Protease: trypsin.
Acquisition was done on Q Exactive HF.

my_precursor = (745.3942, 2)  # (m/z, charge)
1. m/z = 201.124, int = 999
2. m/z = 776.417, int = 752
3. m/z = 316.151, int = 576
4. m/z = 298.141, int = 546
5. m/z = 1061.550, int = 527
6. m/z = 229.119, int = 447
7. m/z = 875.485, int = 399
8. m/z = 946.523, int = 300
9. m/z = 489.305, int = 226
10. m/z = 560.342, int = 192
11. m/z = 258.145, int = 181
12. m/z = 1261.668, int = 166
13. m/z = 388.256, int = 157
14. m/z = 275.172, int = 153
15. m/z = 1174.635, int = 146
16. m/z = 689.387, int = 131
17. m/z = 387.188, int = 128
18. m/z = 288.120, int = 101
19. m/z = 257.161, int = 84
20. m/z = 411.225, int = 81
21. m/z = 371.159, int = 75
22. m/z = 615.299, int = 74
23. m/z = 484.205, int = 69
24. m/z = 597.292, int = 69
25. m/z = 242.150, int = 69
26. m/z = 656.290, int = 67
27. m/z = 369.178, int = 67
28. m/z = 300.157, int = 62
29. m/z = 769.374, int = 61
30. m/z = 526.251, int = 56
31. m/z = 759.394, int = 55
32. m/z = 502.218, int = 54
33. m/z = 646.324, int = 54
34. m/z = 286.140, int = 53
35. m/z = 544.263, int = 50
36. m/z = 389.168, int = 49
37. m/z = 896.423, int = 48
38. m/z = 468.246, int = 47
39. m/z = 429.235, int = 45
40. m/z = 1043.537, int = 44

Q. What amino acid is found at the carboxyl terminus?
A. It is lysine (K).

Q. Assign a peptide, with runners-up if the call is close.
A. DLSLDAVSEATLQK [secure, 99%]

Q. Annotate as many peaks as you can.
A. 201.124 (a2), 776.417 (y7), 316.151 (b3), 298.141 (b3-H2O), 1061.550 (y10), 229.119 (b2), 875.485 (y8), 946.523 (y9), 489.305 (y4), 560.342 (y5), 258.145 (y2-NH3), 1261.668 (y12), 388.256 (y3), 275.172 (y2), 1174.635 (y11), 689.387 (y6), 387.188 (int. SLDA), 288.120 (int. SEA), 257.161 (y2-H2O), 411.225 (b4-H2O), 615.299 (b6), 597.292 (b6-H2O), 242.150 (int. LQ), 300.157 (int. LDA), 526.251 (b5-H2O), 759.394 (y7-NH3), 286.140 (int. DAV), 544.263 (b5), 389.168 (int. SEAT), 429.235 (b4), 1043.537 (y10-H2O)

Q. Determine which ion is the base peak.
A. The peak at m/z 201.124 comes from a2, that is, the first 2 residues (DL), charge 1+, minus CO.